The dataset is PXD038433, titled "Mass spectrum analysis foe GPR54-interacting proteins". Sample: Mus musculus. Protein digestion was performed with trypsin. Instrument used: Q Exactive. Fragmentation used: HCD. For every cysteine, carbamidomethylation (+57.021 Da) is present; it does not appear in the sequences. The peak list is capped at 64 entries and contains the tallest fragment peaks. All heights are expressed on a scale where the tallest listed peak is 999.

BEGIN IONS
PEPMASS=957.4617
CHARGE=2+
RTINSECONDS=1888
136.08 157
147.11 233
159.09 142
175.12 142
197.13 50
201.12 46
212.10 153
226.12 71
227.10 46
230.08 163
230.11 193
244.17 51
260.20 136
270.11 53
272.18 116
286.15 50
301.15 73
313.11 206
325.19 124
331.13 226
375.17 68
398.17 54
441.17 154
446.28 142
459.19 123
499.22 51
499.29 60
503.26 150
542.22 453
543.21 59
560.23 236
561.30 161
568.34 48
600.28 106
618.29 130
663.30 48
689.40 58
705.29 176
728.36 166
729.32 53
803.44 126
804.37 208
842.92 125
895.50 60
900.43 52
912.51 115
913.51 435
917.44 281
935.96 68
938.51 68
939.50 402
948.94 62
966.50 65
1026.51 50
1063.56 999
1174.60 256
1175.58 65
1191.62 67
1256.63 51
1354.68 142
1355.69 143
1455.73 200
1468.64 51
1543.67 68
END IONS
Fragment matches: y1+ +K at 147.11, y2+ +I at 260.20, y3+ +W at 446.28, y4+ +D at 561.30, y5+ +K at 689.40, y6+ +N at 803.44, y7+ +Y at 966.50, y8+ +P at 1063.56, y9+ +Q at 1191.62, y10+ +Y at 1354.68, y11+ +T at 1455.73, y11++ at 728.36, y13++ +TQ at 842.92, y14++ +D at 900.43, b2+ +(carb)-AD at 230.08, b3+ +T at 331.13, b4+ +Q at 459.19, b5+ +T at 560.23, b12+ at 1468.64, y9-NH3+ at 1174.60, b3-H2O+ at 313.11, b4-H2O+ at 441.17, b5-H2O+ at 542.22, b5-NH3+ at 543.21, b6-H2O+ at 705.29, p-NH3++ at 948.94, int(TQ-H2O) at 212.10, int(QP) at 226.12, int(TQ) at 230.11, int(PYN) at 375.17, int(PYNK) at 503.26, int(PYNKD) at 618.29, int(PYNKDW) at 804.37, Imm-Y at 136.08, Imm-W at 159.09, y10+ isotope at 1355.69
Candidate sequences: {"(carb)-ADTQTYQPYNKDWIK": 0.90}
Mass error: +6.9 ppm
Intensity explained: 69%
From protein: Enhancer of rudimentary homolog (Erh, P84089)
Location: 74-88
Protein's organism: Mus musculus
Neutral mass: 1912.909 Da
Order not fixed by the main ion series: none